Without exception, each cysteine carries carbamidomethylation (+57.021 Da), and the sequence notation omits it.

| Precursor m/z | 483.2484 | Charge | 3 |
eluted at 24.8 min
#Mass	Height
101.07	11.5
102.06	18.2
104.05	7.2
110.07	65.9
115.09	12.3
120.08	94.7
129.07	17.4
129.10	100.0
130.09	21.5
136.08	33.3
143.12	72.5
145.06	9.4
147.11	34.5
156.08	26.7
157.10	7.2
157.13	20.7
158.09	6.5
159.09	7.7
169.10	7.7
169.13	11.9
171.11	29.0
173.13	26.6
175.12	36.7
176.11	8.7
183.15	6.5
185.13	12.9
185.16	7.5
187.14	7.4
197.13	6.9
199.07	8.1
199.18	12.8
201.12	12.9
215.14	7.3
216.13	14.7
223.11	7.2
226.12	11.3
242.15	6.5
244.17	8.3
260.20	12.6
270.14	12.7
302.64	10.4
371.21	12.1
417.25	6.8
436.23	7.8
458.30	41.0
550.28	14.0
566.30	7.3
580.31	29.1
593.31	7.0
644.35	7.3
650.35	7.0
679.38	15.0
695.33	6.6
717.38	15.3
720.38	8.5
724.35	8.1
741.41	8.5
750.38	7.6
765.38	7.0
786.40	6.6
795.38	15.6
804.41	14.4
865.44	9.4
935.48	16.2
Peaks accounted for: 147.11 y1 +K; 260.20 y2 +L; 458.30 y4 +PT; 717.38 y7 +GSD; 804.41 y8 +S; 171.11 b2 +GL; 129.10 y1-H2O; 130.09 y1-NH3; 786.40 y8-H2O; 143.12 a2; 102.06 Imm-E
Top candidate: GLESGSLSGSDPTLK
Probability correct: 0.90
Modifications: none; Monoisotopic mass: 1446.7202 Da; Mass error: +2.2 ppm; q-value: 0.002; Taxon: Echinococcus multilocularis; Observed mass: 1446.723 Da

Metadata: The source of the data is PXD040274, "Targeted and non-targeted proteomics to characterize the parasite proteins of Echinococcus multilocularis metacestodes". The sample was taken from Echinococcus multilocularis. The sample: material: metacestode vesicle tissue; method: nanoLC C18, Q Exactive, data-dependent label-free. The protease here was trypsin. Acquired with HCD fragmentation.